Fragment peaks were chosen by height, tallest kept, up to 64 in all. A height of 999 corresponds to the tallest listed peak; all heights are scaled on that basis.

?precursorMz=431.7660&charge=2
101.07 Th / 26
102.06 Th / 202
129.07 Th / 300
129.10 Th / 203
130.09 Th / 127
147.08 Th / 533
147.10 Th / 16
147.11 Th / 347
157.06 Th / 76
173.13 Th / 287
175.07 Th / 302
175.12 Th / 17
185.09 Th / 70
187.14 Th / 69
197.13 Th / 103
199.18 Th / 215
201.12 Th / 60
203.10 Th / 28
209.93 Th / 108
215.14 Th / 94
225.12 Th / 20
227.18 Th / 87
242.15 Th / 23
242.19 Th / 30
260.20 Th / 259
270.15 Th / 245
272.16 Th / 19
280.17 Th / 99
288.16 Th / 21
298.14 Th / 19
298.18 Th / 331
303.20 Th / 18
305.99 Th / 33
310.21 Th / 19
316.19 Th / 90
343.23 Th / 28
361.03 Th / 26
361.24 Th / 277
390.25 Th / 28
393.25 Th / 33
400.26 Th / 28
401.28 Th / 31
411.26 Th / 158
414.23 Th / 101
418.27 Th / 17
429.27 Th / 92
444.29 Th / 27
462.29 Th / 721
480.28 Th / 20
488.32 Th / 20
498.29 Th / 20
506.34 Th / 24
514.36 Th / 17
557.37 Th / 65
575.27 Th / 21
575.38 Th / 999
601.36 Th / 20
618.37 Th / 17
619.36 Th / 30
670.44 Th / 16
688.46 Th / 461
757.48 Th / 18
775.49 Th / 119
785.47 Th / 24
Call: SSIITTLK
ID confidence: firm, 99%
Next best: none in contention
Modified residues: none
Theoretical neutral mass: 861.5171 Da
Precursor mass error: +0.4 ppm
Share of listed intensity explained: 80%
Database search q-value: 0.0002
Protein: Stage IV sporulation protein A (spoIVA, Q182W3)
Position in protein: 259-266
Organism: Clostridioides difficile
Measured neutral mass: 861.517 Da
Stretches of unproven order: none
Assignments: y(1)-H2O = 129.10 | y(1)-NH3 = 130.09 | a(2) = 147.08 | y(1) = 147.11 | b(2)-H2O = 157.06 | internal-SI-CO = 173.13 | b(2) = 175.07 | internal-TT-H2O = 185.09 | internal-IT-CO = 187.14 | internal-IT-H2O = 197.13 | internal-II-CO = 199.18 | internal-SI = 201.12 | internal-TT = 203.10 | internal-IT = 215.14 | internal-II = 227.18 | y(2)-H2O = 242.19 | y(2) = 260.20 | b(3)-H2O = 270.15 | b(3) = 288.16 | internal-ITT-H2O = 298.18 | internal-ITT = 316.19 | y(3)-H2O = 343.23 | y(3) = 361.24 | internal-IITT = 429.27 | y(4)-H2O = 444.29 | y(4) = 462.29 | y(5)-H2O = 557.37 | y(5) = 575.38 | y(6) = 688.46 | y(7) = 775.49

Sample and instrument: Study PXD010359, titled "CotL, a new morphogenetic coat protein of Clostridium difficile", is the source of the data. The sample originates from Clostridioides difficile 630. Spore protein pellets in 8 M urea/100 mM NH4HCO3, sonicated, reduced (TCEP), alkylated (iodoacetamide), digested with Lys-C then trypsin, C18 desalted; nLC-1000 coupled to Q Exactive HF, DDA. Sample details: strain: 630; material: spores; extract: total spore proteins, urea 8 M. Proteolysis: trypsin. Peptides were fragmented with HCD and the spectra were recorded on Q Exactive HF.